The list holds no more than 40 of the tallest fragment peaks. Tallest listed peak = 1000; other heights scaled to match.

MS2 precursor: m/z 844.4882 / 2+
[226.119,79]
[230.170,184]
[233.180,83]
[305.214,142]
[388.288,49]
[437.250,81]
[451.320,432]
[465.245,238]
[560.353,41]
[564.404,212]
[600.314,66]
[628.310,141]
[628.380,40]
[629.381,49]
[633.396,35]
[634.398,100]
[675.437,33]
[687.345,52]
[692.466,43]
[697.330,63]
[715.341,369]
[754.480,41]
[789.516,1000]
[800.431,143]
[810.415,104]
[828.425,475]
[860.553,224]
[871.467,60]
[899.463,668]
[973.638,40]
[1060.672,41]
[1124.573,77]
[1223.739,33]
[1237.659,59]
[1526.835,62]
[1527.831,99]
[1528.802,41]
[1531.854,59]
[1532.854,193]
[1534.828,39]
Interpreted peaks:
- y1 +K[TMTpro], 451.320
- y2 +I, 564.404
- y3 +Q, 692.466
- y4 +P, 789.516
- y5 +A, 860.553
- y6 +L, 973.638
- y7 +S, 1060.672
- y8 +Y, 1223.739
- b1 +[TMTpro]-C[Carbamidomethyl], 465.245
- b2 +Y, 628.310
- b3 +S, 715.341
- b4 +L, 828.425
- b5 +A, 899.463
- b7 +PQ, 1124.573
- b8 +I, 1237.659
- y3-NH3, 675.437
- b3-H2O, 697.330
- b4-H2O, 810.415
- a1, 437.250
- a2, 600.314
- a3, 687.345
- a4, 800.431
- a5, 871.467
- PQ internal, 226.119
- cleaved tag, 305.214
Peptide: [TMTpro]-C[Carbamidomethyl]YSLAPQIK[TMTpro] - 99%
Molecular formula: C64[13C]14H128N14[15N]4O20S | Theoretical neutral mass: 1686.9624 Da | Precursor mass error: -0.3 ppm | Matched intensity: 81% | Bonds covered: 8 of 8 | Precursor neutral mass: 1686.962 Da | Cleavage: one end was not made by the enzyme

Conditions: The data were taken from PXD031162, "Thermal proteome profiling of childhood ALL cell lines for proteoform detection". Organism of origin: Homo sapiens. The sample: material: cells; health: childhood B cell precursor acute lymphoblastic leukemia; extract: soluble protein after heat treatment; fraction: 56. Proteins were digested with trypsin. The fragmentation method was HCD, and the measurements were made on Q Exactive HF.